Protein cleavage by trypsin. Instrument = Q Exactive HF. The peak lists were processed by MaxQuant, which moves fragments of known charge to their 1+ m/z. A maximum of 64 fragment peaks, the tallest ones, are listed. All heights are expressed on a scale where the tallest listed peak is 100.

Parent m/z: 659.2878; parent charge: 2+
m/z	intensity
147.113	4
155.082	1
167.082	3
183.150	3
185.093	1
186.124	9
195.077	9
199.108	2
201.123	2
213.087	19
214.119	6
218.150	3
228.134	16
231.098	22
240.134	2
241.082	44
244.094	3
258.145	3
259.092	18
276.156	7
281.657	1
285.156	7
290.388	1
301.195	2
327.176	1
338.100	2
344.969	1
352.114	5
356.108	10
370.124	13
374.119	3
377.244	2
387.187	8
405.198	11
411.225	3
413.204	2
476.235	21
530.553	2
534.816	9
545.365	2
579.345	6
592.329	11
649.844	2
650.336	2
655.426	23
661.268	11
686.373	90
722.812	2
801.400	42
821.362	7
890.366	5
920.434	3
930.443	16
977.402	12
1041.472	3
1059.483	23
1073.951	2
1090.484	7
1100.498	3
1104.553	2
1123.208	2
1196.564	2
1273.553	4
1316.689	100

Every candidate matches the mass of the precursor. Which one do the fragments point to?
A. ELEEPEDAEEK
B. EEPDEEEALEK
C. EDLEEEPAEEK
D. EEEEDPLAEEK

Candidate D, EEEEDPLAEEK. The matched b and y ions number 4 for A, 4 for B, 4 for C and 9 for D.

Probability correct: 99%
Matched peaks: y1 at 147.113, int. DP-CO at 185.093, int. DP at 213.087, a2 at 231.098, b2-H2O at 241.082, y2-H2O at 258.145, b2 at 259.092, y2 at 276.156, int. EED-H2O at 356.108, b3-H2O at 370.124, int. EED at 374.119, y3-H2O at 387.187, y3 at 405.198, int. PLAE at 411.225, y4 at 476.235, y6 at 686.373, y7 at 801.400, y8 at 930.443, y9-H2O at 1041.472, y9 at 1059.483